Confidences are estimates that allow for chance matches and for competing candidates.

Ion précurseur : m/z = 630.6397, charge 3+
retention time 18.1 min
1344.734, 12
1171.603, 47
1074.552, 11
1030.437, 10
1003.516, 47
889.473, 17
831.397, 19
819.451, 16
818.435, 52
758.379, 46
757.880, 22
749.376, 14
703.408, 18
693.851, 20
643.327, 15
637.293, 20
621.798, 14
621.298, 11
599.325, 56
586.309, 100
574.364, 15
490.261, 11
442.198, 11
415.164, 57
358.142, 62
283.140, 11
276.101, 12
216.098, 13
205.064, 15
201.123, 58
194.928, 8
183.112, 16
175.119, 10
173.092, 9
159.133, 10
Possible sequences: {"EVM(+15.99)GATNPANADEGTIRK": "99%"}
Formula: C76H128N24O30S; Monoisotopic mass: 1888.8949 Da; Intensity explained: 70%; From protein: Nucleoside diphosphate kinase (ndk, A1B2U9); Location: 88-105; Protein's organism: Paracoccus denitrificans; Precursor neutral mass: 1888.897 Da; Stretches of unproven order: E1-V2, G4-A5, G14-K18
Annotated peaks: internal AT 173.092, a2 201.123, internal M(+15.99)G 205.064, internal TN 216.098, internal M(+15.99)GA 276.101, internal NPA 283.140, b3-H2O 358.142, b4-H2O 415.164, y5 574.364, y11++ 586.309, y12++ 643.327, y13++ 693.851, y6 703.408, y15++ 757.880, y7 818.435, y16++ 831.397, y8 889.473, y9 1003.516, y10 1074.552, y11 1171.603

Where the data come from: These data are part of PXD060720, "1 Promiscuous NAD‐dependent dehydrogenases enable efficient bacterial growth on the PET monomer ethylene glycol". In terms of species, the sample is from Paracoccus denitrificans SD1. Sample conditions: material: cells. Digestion enzyme: trypsin. The spectra come from Orbitrap Exploris 480, and fragmentation was by HCD.